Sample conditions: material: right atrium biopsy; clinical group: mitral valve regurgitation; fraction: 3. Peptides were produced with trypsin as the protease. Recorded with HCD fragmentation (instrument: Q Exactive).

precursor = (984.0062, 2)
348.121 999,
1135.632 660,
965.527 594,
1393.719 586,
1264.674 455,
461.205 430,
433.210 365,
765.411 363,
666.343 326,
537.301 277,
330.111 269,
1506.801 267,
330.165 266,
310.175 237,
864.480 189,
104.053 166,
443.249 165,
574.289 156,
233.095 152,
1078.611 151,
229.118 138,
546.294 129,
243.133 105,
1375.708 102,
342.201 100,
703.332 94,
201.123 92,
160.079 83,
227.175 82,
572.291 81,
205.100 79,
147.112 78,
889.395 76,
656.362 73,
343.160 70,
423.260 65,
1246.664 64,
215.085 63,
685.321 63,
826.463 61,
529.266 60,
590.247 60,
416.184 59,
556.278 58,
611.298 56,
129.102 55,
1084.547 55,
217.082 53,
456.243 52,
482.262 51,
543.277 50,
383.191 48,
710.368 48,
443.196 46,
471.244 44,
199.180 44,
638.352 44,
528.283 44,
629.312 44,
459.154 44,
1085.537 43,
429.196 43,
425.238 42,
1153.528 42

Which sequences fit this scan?
MTDLLEEGITVVENIYK, probability 99%

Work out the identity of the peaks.
y1 147.112
y2 310.175
y3 423.260
y4 537.301
y5 666.343
y6 765.411
y7 864.480
y8 965.527
y9 1078.611
y10 1135.632
y11 1264.674
y12 1393.719
y13 1506.801
b2 233.095
b3 348.121
b4 461.205
b5 574.289
b6 703.332
b8 889.395
y1-18 129.102
y11-18 1246.664
y12-18 1375.708
b2-18 215.085
b3-18 330.111
b4-18 443.196
b5-18 556.278
b6-18 685.321
a2 205.100
a4 433.210
a5 546.294
int. LL-28 199.180
int. TV 201.123
int. TD 217.082
int. LL 227.175
int. DL 229.118
int. LE 243.133
int. TDL 330.165
int. DLL 342.201
int. VEN 343.160
int. LEEG 429.196
int. TDLL 443.249
int. VENI 456.243
int. DLLE 471.244
imm(M) 104.053

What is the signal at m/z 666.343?
That peak, m/z 666.343, is y5: the last 5 residues (ENIYK), charge 1+.

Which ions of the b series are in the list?
b2, b3, b4, b5, b6 and b8.

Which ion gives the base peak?
The signal at m/z 348.121 corresponds to b3, namely the first 3 residues (MTD), charge 1+.

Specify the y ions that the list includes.
y1, y2, y3, y4, y5, y6, y7, y8, y9, y10, y11, y12 and y13.